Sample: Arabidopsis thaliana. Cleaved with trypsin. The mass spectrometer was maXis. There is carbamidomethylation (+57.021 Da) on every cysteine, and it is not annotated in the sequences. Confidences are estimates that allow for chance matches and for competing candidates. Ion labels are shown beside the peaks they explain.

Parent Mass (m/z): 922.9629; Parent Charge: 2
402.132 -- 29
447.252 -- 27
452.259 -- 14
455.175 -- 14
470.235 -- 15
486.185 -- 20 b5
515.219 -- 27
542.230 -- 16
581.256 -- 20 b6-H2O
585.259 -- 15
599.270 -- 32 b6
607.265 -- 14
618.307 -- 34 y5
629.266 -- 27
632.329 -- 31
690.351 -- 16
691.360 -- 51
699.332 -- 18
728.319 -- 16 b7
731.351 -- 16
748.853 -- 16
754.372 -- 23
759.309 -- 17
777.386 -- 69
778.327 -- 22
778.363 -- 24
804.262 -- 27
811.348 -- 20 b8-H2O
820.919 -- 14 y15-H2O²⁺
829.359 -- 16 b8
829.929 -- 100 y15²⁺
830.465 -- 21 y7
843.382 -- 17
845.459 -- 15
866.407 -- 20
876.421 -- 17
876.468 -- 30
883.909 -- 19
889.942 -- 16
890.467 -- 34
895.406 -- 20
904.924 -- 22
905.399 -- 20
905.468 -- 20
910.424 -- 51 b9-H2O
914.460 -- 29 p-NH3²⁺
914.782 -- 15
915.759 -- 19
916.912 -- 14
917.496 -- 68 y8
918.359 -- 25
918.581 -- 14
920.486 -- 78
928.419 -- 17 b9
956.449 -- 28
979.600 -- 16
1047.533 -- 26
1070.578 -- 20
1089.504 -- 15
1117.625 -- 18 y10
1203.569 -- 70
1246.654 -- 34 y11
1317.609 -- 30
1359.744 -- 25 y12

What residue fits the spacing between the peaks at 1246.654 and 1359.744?
The two peaks differ by 113.090; this matches leucine or isoleucine (L/I), residue mass 113.084.

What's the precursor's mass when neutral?
Neutral mass = 2 × (m/z − 1.00728) = 1843.911 Da.

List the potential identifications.
ADPDSLETVSLVNEDIK, confident, 99%

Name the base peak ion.
m/z 829.929 is due to y15²⁺, that is, the last 15 residues (PDSLETVSLVNEDIK), charge 2+.

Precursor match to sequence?
Using the theoretical m/z of 922.9598, one obtains an error of +3.3 ppm.

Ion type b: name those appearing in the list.
b5, b6, b7, b8 and b9.

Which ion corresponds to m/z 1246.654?
The ion observed at m/z 1246.654 is y11. It represents the last 11 residues (ETVSLVNEDIK), charge 1+.